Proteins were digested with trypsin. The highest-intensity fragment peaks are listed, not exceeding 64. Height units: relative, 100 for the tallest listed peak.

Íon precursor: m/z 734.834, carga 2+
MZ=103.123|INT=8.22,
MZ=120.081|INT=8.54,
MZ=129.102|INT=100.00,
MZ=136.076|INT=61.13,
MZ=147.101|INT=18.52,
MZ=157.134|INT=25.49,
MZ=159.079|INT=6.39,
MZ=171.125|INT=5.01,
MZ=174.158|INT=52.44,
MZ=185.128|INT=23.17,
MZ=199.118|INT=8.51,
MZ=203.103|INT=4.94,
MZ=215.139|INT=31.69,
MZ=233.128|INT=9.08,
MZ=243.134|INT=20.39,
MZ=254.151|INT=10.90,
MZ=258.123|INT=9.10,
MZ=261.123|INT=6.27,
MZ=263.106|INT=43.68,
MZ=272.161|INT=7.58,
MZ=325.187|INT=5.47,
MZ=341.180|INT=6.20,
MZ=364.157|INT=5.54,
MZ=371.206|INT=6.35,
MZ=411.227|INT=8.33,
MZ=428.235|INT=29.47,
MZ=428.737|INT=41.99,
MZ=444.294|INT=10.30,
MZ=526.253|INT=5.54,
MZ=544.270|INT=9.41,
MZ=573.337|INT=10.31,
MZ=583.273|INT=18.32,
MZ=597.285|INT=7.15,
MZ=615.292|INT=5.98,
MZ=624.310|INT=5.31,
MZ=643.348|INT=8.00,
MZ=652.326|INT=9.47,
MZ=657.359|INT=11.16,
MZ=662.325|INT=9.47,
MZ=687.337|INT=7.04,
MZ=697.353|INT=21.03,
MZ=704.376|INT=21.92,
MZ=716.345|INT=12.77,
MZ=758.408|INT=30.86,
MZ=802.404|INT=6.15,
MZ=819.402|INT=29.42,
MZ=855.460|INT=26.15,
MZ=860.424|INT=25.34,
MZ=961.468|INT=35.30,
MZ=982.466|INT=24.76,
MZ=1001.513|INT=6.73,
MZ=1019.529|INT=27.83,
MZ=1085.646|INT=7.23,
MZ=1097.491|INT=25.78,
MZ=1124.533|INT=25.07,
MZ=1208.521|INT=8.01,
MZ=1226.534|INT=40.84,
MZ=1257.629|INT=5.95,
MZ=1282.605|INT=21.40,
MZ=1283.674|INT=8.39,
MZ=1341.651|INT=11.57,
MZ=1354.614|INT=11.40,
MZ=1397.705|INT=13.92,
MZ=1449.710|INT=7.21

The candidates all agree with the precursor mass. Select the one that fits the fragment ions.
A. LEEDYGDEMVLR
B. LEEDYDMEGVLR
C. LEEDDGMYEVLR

Choice B (LEEDYDMEGVLR). Per candidate, the matched b and y ions number 5 for A, 8 for B and 4 for C.

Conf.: very high, 99%
Annotation:
  136.076 immonium Y
  1226.534 y10
  215.139 a2
  819.402 y7
  1097.491 y9
  982.466 y8
  704.376 y6
  243.134 b2
  573.337 y5
  444.294 y4
  1208.521 y10-H2O
Probably co-isolated: LASAYTYLGDYTK/2 at m/z 733.36, with b2 185.128, b3 272.161, y3 411.227, y4 526.253, y5 583.273